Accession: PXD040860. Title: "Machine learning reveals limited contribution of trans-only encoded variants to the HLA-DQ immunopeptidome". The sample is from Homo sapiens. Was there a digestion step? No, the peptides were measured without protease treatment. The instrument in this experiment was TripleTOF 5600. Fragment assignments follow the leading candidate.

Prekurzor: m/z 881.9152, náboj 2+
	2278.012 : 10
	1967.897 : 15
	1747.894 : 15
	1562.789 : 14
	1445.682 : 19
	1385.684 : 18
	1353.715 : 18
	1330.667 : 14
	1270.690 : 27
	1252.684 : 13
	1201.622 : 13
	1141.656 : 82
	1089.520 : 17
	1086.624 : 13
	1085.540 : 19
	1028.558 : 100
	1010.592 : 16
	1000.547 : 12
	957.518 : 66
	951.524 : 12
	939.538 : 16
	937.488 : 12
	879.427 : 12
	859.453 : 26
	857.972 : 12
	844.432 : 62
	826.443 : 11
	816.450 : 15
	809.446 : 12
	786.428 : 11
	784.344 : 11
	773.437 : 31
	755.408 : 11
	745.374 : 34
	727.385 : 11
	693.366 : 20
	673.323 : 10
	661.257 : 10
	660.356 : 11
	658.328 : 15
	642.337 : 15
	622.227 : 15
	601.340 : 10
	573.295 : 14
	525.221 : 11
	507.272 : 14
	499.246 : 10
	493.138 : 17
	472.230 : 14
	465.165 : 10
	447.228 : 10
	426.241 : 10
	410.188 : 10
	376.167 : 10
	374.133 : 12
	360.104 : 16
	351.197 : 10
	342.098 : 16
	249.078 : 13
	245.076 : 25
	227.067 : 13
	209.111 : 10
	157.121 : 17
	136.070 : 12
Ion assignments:
249.078	y2
493.138	y4
1089.520	y10
573.295	b6
745.374	b8
844.432	b9
957.518	b10
1028.558	b11
1141.656	b12
1270.690	b13
1385.684	b14
693.366	b14^2+
360.104	y3-H2O
727.385	b8-H2O
826.443	b9-H2O
939.538	b10-H2O
1010.592	b11-H2O
1252.684	b13-H2O
816.450	a9
227.067	int ED-H2O
245.076	int ED
Likeliest peptide: SPPGPHTAVLALEDEDD
Match confidence: confident, 99%
Competing matches: nothing close
Modified residues: none | Formula: C75H115N19O30 | Monoisotopic mass: 1761.8057 Da | Mass error: +5.7 ppm | Matched intensity: 52% | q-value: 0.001 | Organism: Homo sapiens | Observed mass: 1761.816 Da